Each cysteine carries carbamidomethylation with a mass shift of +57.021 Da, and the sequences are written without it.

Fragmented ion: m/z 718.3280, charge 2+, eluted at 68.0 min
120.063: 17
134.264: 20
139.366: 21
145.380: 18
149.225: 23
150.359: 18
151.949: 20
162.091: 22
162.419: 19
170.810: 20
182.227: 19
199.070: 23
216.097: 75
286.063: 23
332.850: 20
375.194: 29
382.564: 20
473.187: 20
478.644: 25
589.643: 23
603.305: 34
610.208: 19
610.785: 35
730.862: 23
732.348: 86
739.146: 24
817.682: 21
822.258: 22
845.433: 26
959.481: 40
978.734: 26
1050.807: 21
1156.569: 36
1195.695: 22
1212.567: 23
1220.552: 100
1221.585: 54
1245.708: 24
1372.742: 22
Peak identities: b2-NH3 = 199.070, b2 = 216.097, y3 = 375.194, y5 = 603.305, y11²⁺ = 610.785, y6 = 732.348, y7 = 845.433, y8 = 959.481, y11 = 1220.552
Interpretation: SQGGM[Oxidation]NIEEVAER [confident]
Mods: oxidation on M5
Formula: C56H94N18O24S
Precursor mass error: +0.4 ppm
Share of listed intensity explained: 40%
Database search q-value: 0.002
From protein: Succinate--CoA ligase [ADP-forming] subunit beta, mitochondrial (LSC2, P53312)
Protein positions: 164-176
Precursor neutral mass: 1434.641 Da
Peptide ends: one end was not made by the enzyme

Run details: Organism of origin: Saccharomyces cerevisiae. The peptides result from digestion with trypsin. Setup: LTQ Orbitrap Elite, HCD.